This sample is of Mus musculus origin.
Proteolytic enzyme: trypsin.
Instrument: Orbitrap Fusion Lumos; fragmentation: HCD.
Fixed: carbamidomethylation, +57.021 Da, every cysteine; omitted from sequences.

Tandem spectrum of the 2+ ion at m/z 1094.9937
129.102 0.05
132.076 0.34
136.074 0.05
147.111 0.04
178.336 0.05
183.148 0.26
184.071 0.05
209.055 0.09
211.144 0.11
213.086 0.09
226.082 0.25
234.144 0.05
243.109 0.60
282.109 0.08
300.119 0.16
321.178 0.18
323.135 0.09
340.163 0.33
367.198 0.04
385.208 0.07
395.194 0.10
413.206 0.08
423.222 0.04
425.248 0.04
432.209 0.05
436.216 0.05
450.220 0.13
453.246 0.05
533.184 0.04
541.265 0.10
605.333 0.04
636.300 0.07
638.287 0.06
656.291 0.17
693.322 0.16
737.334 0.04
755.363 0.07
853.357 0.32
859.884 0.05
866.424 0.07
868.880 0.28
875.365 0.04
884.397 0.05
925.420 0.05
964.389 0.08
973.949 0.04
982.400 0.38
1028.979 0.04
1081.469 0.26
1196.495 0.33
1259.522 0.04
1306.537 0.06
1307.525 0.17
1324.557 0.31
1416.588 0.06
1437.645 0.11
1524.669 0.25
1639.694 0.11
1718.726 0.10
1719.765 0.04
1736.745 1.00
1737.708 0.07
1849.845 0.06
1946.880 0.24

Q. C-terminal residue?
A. K, lysine.

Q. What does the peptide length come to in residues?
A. The peptide is 19 residues long.

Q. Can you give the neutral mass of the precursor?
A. 2187.973 Da, from (m/z − 1.00728) × 2.

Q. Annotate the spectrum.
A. 1736.745 = y15, 243.109 = b2, 982.400 = y8, 1196.495 = y10, 340.163 = b3, 853.357 = y7, 1324.557 = y11, 868.880 = y15^2, 1081.469 = y9, 183.148 = int PL-CO, 1524.669 = y13, 226.082 = b2-NH3, 1946.880 = y17, 321.178 = y3, 656.291 = int PDSIQD, 1307.525 = y11-NH3, 300.119 = int PDS, 693.322 = y6, 450.220 = y4, 1437.645 = y12, 211.144 = int PL, 1639.694 = y14, 1718.726 = y15-H2O, 541.265 = int PDSIQ, 213.086 = int PD, 323.135 = b3-NH3, 282.109 = int PDS-H2O, 413.206 = int LPDS, 964.389 = y8-H2O, 636.300 = y5, 1306.537 = y11-H2O, 1849.845 = y16, 436.216 = b4-NH3, 925.420 = y16^2, 234.144 = y2, 432.209 = y4-H2O, 453.246 = b4, 129.102 = y1-H2O, 859.884 = y15-H2O^2, 973.949 = y17^2, 147.111 = y1, 533.184 = int ECGW, 1028.979 = y18-H2O^2

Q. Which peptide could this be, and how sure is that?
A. NQPLPDSIQDVECGWESSK [confident, 99%]

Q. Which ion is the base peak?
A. m/z 1736.745 represents y15, namely the last 15 residues (PDSIQDVECGWESSK), charge 1+.

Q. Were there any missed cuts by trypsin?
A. Missed sites: 0.